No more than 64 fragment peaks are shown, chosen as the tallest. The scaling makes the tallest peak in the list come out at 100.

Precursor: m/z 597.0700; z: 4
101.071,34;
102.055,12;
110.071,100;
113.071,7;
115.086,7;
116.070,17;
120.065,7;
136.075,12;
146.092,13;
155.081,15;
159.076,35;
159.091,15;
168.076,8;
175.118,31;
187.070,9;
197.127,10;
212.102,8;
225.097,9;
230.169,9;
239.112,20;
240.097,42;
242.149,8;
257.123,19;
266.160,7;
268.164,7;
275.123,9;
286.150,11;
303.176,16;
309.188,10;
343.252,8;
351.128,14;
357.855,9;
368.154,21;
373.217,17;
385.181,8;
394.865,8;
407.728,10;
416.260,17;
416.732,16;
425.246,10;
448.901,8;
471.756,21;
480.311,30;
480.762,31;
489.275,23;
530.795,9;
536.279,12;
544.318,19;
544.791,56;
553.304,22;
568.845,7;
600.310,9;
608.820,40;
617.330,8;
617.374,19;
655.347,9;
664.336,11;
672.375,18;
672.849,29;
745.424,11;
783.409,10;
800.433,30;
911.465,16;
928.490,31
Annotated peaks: 175.118 [y1], 303.176 [y2], 416.260 [y3], 544.318 [y4], 672.375 [y5], 800.433 [y6], 928.490 [y7], 343.252 [b1], 480.311 [b2], 617.374 [b3], 309.188 [b3++], 745.424 [b4], 373.217 [b4++], 416.732 [b5++], 480.762 [b6++], 544.791 [b7++], 608.820 [b8++], 672.849 [b9++], 448.901 [b9+++], 286.150 [y2-NH3], 655.347 [y5-NH3], 783.409 [y6-NH3], 911.465 [y7-NH3], 407.728 [b5-H2O++], 471.756 [b6-H2O++], 536.279 [b7-NH3++], 600.310 [b8-NH3++], 664.336 [b9-NH3++], 242.149 [internal-QI], 257.123 [internal-QQ], 275.123 [internal-HH], 385.181 [internal-QQQ], 101.071 [imm(Q)], 110.071 [imm(H)], 230.169 [tag ion]
Likeliest peptide: [TMT6plex]-LHHQSQQQQIQQQQLQR 0.99
Modifications: a TMT 6/10/11-plex tag on the N-terminus | Formula: C97[13C]4H166N35[15N]O31 | Theoretical neutral mass: 2384.2624 Da | Share of listed intensity explained: 65% | Cleavages seen: 16 of 16 | Taxon: Mus musculus

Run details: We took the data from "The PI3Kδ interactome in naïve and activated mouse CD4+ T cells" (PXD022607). The sample comes from Mus musculus. Sample details: material: CD4+ T cell blasts; extract: streptavidin affinity purification; mixed: p110δ-AviTag vs control pull-down, unstimulated vs TCR-stimulated. Cleavage enzyme: trypsin. MS/MS on Q Exactive Plus, fragmentation by HCD.